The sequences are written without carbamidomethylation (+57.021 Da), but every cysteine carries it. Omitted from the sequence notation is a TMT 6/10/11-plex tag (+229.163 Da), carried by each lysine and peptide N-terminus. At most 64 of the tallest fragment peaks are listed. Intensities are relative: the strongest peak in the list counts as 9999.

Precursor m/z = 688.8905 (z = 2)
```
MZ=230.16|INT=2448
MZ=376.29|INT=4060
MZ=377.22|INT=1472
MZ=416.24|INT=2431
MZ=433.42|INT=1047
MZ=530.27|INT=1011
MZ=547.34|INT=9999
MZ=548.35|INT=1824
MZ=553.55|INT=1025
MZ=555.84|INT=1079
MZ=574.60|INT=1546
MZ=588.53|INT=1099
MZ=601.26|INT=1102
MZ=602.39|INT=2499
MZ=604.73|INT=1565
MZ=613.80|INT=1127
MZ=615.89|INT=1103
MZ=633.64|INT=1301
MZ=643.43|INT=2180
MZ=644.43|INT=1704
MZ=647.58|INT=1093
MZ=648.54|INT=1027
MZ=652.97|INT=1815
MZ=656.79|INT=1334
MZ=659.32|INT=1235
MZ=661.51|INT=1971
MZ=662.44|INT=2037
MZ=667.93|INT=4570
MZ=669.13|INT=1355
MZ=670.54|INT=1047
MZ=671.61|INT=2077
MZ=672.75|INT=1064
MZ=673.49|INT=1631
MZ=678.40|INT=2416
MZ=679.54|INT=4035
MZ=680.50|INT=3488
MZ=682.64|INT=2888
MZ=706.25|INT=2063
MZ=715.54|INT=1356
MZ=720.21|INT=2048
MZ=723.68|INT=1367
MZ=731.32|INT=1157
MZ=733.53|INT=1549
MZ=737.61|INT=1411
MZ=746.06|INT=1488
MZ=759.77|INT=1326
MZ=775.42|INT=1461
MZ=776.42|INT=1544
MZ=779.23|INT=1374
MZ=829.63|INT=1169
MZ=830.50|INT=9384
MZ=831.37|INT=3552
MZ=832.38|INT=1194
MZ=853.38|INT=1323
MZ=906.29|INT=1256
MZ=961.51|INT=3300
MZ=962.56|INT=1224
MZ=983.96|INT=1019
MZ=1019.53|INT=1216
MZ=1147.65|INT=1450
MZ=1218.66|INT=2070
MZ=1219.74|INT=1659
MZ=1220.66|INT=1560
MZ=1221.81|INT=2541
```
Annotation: 376.29 -> y1+; 547.34 -> y3+; 662.44 -> y4+; 775.42 -> y5+; 961.51 -> y6+; 416.24 -> b1+; 602.39 -> b2+; 715.54 -> b3+; 830.50 -> b4+; 679.54 -> prec-H2O++; 377.22 -> y1+ 13C; 548.35 -> y3+ 13C; 831.37 -> b4+ 13C; 962.56 -> y6+ 13C
Peptide: WWLDGNK 95%
Formula: C60[13C]8H99N13[15N]2O15; Theoretical neutral mass: 1375.7654 Da; Share of listed intensity explained: 38%; Backbone bonds with an ion: 5 of 6; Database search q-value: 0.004; Protein's organism: Homo sapiens; Residues whose order the peaks leave open: G5-N6

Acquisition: The sample comes from Homo sapiens. The enzyme used for digestion was trypsin. Fragmentation by CID; spectra measured on Orbitrap Fusion. Low-resolution MS/MS; allow 0.5 m/z on fragment masses.